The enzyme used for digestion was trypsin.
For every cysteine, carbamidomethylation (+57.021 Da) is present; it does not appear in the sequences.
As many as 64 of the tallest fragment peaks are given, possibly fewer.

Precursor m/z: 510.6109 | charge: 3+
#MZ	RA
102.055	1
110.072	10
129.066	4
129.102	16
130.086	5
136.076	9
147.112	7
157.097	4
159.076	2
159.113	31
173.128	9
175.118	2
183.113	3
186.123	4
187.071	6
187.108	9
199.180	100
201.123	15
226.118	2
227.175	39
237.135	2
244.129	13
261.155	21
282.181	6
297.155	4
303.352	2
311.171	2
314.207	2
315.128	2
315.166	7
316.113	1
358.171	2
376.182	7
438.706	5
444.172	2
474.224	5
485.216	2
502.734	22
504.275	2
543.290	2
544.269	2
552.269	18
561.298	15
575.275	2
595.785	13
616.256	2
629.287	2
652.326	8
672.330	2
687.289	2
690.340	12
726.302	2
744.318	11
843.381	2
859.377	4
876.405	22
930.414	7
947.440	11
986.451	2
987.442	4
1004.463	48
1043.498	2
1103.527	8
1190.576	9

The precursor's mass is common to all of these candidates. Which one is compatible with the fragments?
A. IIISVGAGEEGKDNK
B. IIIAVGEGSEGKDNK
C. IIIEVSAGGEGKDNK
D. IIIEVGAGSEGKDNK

(A)
Matched b and y ions by option: 17 for A, 10 for B, 10 for C and 10 for D.

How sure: 0.99
Matched peaks:
a_2 199.18
y_10 1004.46
b_2 227.18
internal SV-CO 159.11
y_8 876.41
y_10^2+ 502.73
y_2 261.16
y_11^2+ 552.27
y_1-H2O 129.10
internal IS 201.12
y_5 561.30
y_2-NH3 244.13
y_12^2+ 595.79
y_6 690.34
y_9 947.44
internal IS-CO 173.13
internal SV 187.11
y_13^2+ 652.33
y_11 1103.53
y_1 147.11
y_3 376.18
internal EGK 315.17
y_9-NH3 930.41
internal GE 187.07
y_9^2+ 474.22
y_8^2+ 438.71
y_1-NH3 130.09
internal GA 129.07
internal EGK-H2O 297.16
y_8-NH3 859.38
y_10-NH3 987.44
internal VG 157.10
internal GK 186.12
internal IS-H2O 183.11
y_10-H2O 986.45
y_3-H2O 358.17
y_5-NH3 544.27
y_4 504.28
internal IIS 314.21
y_6-H2O 672.33
y_5-H2O 543.29
internal GAGE 315.13
internal GE-CO 159.08
Imm-E 102.06
internal GEE 316.11